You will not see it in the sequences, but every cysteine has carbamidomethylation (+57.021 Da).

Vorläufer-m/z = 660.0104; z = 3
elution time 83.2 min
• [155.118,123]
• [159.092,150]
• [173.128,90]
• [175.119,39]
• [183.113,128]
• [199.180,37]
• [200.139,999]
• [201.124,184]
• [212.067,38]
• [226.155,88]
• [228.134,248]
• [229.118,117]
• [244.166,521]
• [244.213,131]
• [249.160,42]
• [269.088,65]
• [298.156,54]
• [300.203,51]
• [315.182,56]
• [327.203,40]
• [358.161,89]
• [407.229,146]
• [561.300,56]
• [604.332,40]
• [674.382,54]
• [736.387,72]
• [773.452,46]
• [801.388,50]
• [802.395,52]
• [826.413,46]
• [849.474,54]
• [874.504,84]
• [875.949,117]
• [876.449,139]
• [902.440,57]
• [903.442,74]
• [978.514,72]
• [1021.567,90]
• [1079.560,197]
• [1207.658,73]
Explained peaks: [(244.166, "y2 +PK"), (407.229, "y3 +Y"), (736.387, "y6 +SEI"), (849.474, "y7 +L"), (978.514, "y8 +E"), (1079.560, "y9 +T"), (1207.658, "y10 +K"), (604.332, "y10^2"), (826.413, "y13^2 +EEW"), (875.949, "y14^2 +V"), (228.134, "b2 +NI"), (327.203, "b3 +V"), (226.155, "y2-H2O"), (200.139, "a2"), (173.128, "int(LS-CO)"), (183.113, "int(LS-H2O)"), (201.124, "int(LS)"), (229.118, "int(VE)"), (315.182, "int(WK)"), (358.161, "int(VEE)"), (159.092, "W immonium"), (876.449, "y14^2 isotope")]
Possible sequences: {"NIVEEWKTELSEIYPK": 0.99}
Mods: none; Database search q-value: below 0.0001; Observed mass: 1977.009 Da; Residues the ladder does not order: N1-I2, E4-W6, S11-I13, P15-K16

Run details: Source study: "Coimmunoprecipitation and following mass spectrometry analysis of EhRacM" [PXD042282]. Sample species: Entamoeba histolytica HM-1:IMSS. The study asks which proteins bind the Rho small GTPase EhRacM, a negative regulator of macropinocytosis in Entamoeba histolytica. HA-tagged EhRacM and an empty HA vector (mock) were expressed in trophozoites, crosslinked, and immunoprecipitated with anti-HA. Three independent co-IP pairs were analysed by shotgun proteomics. Conditions of this sample: strain: HM-1:IMSS; material: trophozoites; genotype: empty vector (pEhEx-HA mock); treatment: DSP crosslinking; medium: BIS medium; extract: anti-HA co-immunoprecipitation eluate. Protease for the digest: trypsin. Instrument = Orbitrap Fusion Lumos.